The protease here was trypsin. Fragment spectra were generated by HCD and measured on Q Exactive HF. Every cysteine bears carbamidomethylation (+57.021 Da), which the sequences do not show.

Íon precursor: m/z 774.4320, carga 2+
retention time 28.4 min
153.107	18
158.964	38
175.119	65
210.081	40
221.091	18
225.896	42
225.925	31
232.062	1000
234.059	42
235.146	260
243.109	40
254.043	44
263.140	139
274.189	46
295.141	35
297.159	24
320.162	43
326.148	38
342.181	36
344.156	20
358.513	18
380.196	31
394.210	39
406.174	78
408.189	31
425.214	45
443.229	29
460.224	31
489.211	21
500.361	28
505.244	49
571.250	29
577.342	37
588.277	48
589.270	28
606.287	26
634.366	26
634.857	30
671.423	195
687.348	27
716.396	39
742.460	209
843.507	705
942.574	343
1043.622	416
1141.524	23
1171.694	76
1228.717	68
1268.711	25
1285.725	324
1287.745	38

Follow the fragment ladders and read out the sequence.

The neutral mass calculated from the precursor m/z 774.4320 and charge 2+ is 1546.849 Da.

y series, C-terminal residue first, counted from water plus a proton (19.018):
y1 175.119: +156.101 = R
y2 274.189: +99.070 = V
y4 500.361: +226.172 = a gap consistent with L/I + L/I
y6 671.423: +171.062 = a gap (could be G + N, in either order)
y7 742.460: +71.037 = A
y8 843.507: +101.047 = T
y9 942.574: +99.067 = V
y10 1043.622: +101.048 = T
y11 1171.694: +128.072 = Q
y12 1228.717: +57.023 = G
y13 1285.725: +57.008 = G
Delta (MH+ - last y): 262.13 = a gap (could be V + Y, in either order)

Here is the b series, read from the N-terminus and starting from a proton (1.007):
b2 263.140: +262.133 = a gap (could be V + Y, in either order)
b3 320.162: +57.022 = G
b5 505.244: +185.082 = a gap (could be A + N, or G + Q, in either order)
b6 606.287: +101.043 = T

Result: {262.133}GGQTVTA{171.062}{226.172}VR, incomplete where a mass is shown.

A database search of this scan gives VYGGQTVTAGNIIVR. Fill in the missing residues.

262.133: VY, 262.132 by calculation
171.062: GN, 171.064 by calculation
226.172: II, 226.168 by calculation
Calculated mass 1546.847 Da; observed 1546.849 Da.

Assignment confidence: confident
Assigned peaks: 843.507 y8+ | 1043.622 y10+ | 942.574 y9+ | 1285.725 y13+ | 235.146 a2+ | 742.460 y7+ | 671.423 y6+ | 263.140 b2+ | 406.174 internal YGGQ | 1171.694 y11+ | 1228.717 y12+ | 175.119 y1+ | 505.244 b5+ | 588.277 b6-H2O+ | 274.189 y2+ | 320.162 b3+ | 243.109 internal GGQ | 716.396 y14-NH3++ | 577.342 y11-H2O++ | 634.857 y13-NH3++ | 500.361 y4+ | 589.270 b6-NH3+ | 687.348 b7-H2O+ | 634.366 y13-H2O++ | 606.287 b6+ | 1268.711 y13-NH3+ | 344.156 internal GGQT | 221.091 internal YG